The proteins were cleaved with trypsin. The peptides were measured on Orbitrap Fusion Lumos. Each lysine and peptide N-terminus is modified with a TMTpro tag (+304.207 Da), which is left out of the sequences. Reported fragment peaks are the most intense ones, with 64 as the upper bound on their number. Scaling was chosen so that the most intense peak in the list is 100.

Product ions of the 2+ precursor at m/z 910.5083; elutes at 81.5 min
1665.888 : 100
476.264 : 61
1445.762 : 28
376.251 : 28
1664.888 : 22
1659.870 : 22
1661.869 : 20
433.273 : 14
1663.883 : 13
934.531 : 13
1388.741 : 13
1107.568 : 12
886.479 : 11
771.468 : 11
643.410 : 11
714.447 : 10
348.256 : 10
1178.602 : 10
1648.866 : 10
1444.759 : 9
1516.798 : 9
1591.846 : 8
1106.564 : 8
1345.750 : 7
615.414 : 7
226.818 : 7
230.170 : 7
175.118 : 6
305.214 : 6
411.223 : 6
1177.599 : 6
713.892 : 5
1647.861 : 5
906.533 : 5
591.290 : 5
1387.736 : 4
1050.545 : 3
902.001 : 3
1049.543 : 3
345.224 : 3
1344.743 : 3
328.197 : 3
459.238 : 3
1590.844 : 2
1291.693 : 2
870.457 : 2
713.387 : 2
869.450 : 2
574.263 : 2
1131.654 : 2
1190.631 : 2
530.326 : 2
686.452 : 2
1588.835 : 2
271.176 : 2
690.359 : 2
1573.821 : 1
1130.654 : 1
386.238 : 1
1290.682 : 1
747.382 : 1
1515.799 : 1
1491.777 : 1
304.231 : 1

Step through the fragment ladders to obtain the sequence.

A neutral mass of 1819.002 Da follows from the precursor at m/z 910.5083 with charge 2+.

y ions, from the C-terminus, starting at water plus a proton (19.018):
y1 175.118: +156.100 = R
y3 345.224: +170.106 = possibly A + V, or G + L/I (order not shown)
y4 476.264: +131.040 = M
y5 591.290: +115.026 = D
y6 690.359: +99.069 = V
y8 886.479: +196.120 = possibly P + V (order not shown)
y9 1049.543: +163.064 = Y
y10 1106.564: +57.021 = G
y11 1177.599: +71.035 = A
y12 1290.682: +113.083 = L/I
y13 1387.736: +97.054 = P
y14 1444.759: +57.023 = G
Spacing between the final y ion and MH+: 375.25 = A with the terminal +304.21

b series (read from the N-terminus; start 1.007, a proton):
b1 376.251: +375.244 = A with the terminal +304.21
b2 433.273: +57.022 = G
b3 530.326: +97.053 = P
b4 643.410: +113.084 = L/I
b5 714.447: +71.037 = A
b6 771.468: +57.021 = G
b7 934.531: +163.063 = Y
b9 1130.654: +196.123 = possibly P + V (order not shown)
b11 1344.743: +214.089 = possibly D + V (order not shown)

These singly charged ions give only part of the sequence: AGPLAGY<gap 196.123>VDM<gap 170.106>R. L is written for L/I.

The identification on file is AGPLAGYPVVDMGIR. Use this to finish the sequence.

The gap of 196.123 is PV, calculated 196.121.
The gap of 170.106 is GI, calculated 170.106.
Whole peptide: calculated 1818.999 Da, measured 1819.002.

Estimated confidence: 99%
Ions assigned: 476.26 = y4, 376.25 = b1, 433.27 = b2, 934.53 = b7, 886.48 = y8, 771.47 = b6, 643.41 = b4, 714.45 = b5, 348.26 = a1, 1444.76 = y14, 1106.56 = y10, 615.41 = a4, 175.12 = y1, 305.21 = whole tag, 411.22 = internal-PVVD, 1177.60 = y11, 906.53 = a7, 591.29 = y5, 1387.74 = y13, 1050.55 = y9 isotope, 1049.54 = y9, 345.22 = y3, 1344.74 = b11, 328.20 = y3-17, 459.24 = y4-17, 870.46 = y8-17 isotope, 869.45 = y8-17, 574.26 = y5-17, 1131.65 = b9 isotope, 530.33 = b3, 686.45 = a5, 271.18 = y2-17, 690.36 = y6, 1130.65 = b9, 1290.68 = y12